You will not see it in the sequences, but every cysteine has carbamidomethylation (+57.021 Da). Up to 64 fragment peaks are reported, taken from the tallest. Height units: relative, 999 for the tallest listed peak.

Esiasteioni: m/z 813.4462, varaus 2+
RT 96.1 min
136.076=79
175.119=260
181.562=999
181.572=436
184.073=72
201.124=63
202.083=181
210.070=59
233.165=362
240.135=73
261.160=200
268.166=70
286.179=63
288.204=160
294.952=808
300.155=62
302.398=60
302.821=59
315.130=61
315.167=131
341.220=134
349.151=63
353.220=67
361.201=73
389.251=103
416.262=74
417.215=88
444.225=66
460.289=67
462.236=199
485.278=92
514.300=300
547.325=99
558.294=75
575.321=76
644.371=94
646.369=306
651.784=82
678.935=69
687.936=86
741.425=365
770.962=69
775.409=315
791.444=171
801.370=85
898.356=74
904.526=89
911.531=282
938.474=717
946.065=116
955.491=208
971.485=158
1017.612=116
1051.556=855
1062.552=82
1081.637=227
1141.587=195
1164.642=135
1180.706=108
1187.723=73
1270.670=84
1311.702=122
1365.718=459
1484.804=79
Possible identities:
  LFSNILYEWATIR, 0.90
Mass error: +10.2 ppm
Matched intensity: 43%
From protein: General negative regulator of transcription subunit 1 (CDC39, P25655)
Location: 1695-1707
Observed mass: 1624.878 Da
Order not shown by the fragments: L1-F2, S3-N4
Fragment annotation: 1051.556 is y(8) | 938.474 is y(7) | 1365.718 is y(11) | 233.165 is a(2) | 775.409 is y(6) | 646.369 is y(5) | 175.119 is y(1) | 261.160 is b(2) | 462.236 is b(4) | 288.204 is y(2) | 1164.642 is y(9) | 341.220 is internal-NIL | 315.167 is internal-SNI | 389.251 is y(3) | 547.325 is a(5) | 136.076 is imm(Y) | 575.321 is b(5) | 558.294 is b(5)-NH3 | 268.166 is internal-ATI-H2O | 460.289 is y(4) | 444.225 is b(4)-H2O | 349.151 is internal-FSN | 286.179 is internal-ATI

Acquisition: Sample origin: Saccharomyces cerevisiae. Experimental condition: material: cells; medium: medium lacking leucine and uracil. Digestion of the proteins employed trypsin. Fragment spectra were generated by HCD and measured on Orbitrap Eclipse.